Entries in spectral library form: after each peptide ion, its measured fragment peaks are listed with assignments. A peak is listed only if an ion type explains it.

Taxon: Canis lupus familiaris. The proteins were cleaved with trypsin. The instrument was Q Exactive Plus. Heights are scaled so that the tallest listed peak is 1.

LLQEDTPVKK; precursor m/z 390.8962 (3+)
mz 84.045 abund 0.12 imm E-H2O
mz 84.081 abund 0.26 imm K-NH3
mz 86.097 abund 1.00 imm L/I
mz 88.040 abund 0.03 imm D
mz 101.071 abund 0.08 imm Q
mz 101.108 abund 0.02 imm K
mz 102.055 abund 0.07 imm E
mz 129.102 abund 0.45 y1-H2O
mz 147.113 abund 0.22 y1
mz 199.181 abund 0.19 a2
mz 227.177 abund 0.03 b2
mz 236.168 abund 0.04 y4 2+
mz 275.208 abund 0.09 y2
mz 286.691 abund 0.02 y5 2+
mz 325.223 abund 0.04 internal PVK
mz 374.277 abund 0.01 y3
mz 471.329 abund 0.11 y4
mz 572.377 abund 0.03 y5
mz 687.402 abund 0.03 y6
mz 816.440 abund 0.03 y7
mz 926.499 abund 0.03 y8-H2O
Confidence in the match: confident

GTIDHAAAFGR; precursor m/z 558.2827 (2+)
mz 86.097 abund 1.00 imm L/I
mz 110.072 abund 0.37 imm H
mz 112.087 abund 0.06 imm R-NH3
mz 120.081 abund 0.09 imm F
mz 131.082 abund 0.05 a2
mz 159.077 abund 0.08 b2
mz 175.119 abund 0.22 y1
mz 244.165 abund 0.03 a3
mz 254.150 abund 0.06 b3-H2O
mz 324.131 abund 0.03 internal DHA
mz 365.193 abund 0.12 y7 2+
mz 379.209 abund 0.03 y3
mz 422.705 abund 0.04 y8 2+
mz 450.245 abund 0.07 y4
mz 479.245 abund 0.03 y9 2+
mz 521.282 abund 0.19 y5
mz 549.278 abund 0.04 prec-H2O 2+
mz 592.320 abund 0.29 y6
mz 729.379 abund 0.17 y7
mz 844.405 abund 0.13 y8
mz 866.419 abund 0.03 b9-H2O
Confidence in the match: confident